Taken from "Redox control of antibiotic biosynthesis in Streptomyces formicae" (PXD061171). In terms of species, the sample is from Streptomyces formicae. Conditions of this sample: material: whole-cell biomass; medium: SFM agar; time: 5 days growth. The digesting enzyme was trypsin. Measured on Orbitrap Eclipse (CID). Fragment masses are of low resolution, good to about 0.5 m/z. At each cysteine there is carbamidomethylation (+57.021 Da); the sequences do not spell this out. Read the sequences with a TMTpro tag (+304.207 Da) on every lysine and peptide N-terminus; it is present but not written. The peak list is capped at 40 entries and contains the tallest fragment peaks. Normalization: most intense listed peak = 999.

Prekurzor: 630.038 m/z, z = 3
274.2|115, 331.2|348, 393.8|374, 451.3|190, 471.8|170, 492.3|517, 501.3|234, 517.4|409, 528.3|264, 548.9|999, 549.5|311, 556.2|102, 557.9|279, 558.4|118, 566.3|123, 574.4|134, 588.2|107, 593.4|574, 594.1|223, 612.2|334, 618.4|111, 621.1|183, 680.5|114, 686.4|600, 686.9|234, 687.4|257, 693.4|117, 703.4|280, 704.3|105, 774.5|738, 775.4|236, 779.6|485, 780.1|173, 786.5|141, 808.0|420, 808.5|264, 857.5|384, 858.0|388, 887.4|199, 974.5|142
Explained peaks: 274.2 y2, 331.2 y3, 517.4 y4, 588.2 y5, 703.4 y6, 774.5 y7, 887.4 y8, 974.5 y9, 574.4 b3, 786.5 b5, 501.3 b7(2+), 557.9 b8(2+), 593.4 b9(2+), 686.4 b11(2+), 779.6 b12(2+), 808.0 b13(2+), 857.5 b14(2+), 492.3 b7-H2O(2+), 548.9 b8-H2O(2+), 704.3 y6+i, 775.4 y7+i
Top candidate: GLVLVQSLADAWGVR (99%)
PTMs: only the fixed ones | Molecular formula: C80[13C]7H143N21[15N]2O23 | Share of listed intensity explained: 65% | Backbone bonds with an ion: 11 of 14 | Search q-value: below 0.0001 | Source protein: Cys-tRNA(Pro) deacylase YbaK (KY5_6389, A0A291QIQ3) | Neutral mass: 1887.092 Da